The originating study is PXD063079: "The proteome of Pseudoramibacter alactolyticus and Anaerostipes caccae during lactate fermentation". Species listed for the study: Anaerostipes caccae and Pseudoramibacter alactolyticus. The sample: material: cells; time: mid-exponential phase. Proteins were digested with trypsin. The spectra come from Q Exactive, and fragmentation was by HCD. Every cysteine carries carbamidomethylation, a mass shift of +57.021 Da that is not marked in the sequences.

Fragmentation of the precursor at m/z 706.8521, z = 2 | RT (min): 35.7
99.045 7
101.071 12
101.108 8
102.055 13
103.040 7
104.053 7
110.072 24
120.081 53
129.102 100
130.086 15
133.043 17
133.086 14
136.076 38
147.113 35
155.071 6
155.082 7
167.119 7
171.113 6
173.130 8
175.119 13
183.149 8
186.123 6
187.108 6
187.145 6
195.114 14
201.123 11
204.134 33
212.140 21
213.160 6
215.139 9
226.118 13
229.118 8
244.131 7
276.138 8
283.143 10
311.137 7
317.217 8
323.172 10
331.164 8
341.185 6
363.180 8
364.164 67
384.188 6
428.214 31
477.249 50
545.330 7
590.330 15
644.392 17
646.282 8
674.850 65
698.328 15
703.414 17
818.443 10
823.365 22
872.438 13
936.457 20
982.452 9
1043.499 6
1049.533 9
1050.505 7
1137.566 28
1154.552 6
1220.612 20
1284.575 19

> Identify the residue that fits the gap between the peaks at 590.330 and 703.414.
Gap: 113.084 | Match: leucine or isoleucine (L/I) | Residue mass: 113.084

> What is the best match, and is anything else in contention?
{"KM(ox)GDFDLILCGK": "confident, 99%"}

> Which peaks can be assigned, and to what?
| m/z | ion |
|---|---|
| 129.102 | y1-H2O |
| 364.164 | y3 |
| 674.850 | parent-CH4SO^2 |
| 120.081 | imm F |
| 477.249 | y4 |
| 147.113 | y1 |
| 204.134 | y2 |
| 1137.566 | y10 |
| 823.365 | b7 |
| 212.140 | b2-CH4SO |
| 936.457 | b8 |
| 703.414 | y6 |
| 133.043 | imm C(cam) |
| 590.330 | y5 |
| 698.328 | parent-NH3^2 |
| 130.086 | y1-NH3 |
| 201.123 | internal-DL-CO |
| 818.443 | y7 |
| 1049.533 | b9 |
| 229.118 | internal-DL |
| 276.138 | b2 |
| 101.108 | a1 |
| 646.282 | b6-CH4SO |
| 104.053 | imm M |
| 186.123 | y2-H2O |
| 384.188 | b4-CH4SO |
| 187.108 | y2-NH3 |

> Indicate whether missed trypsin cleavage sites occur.
The enzyme failed to cut after K1, giving a count of 1.

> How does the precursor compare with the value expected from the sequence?
Calculated m/z 706.8493 implies an error of +4.0 ppm.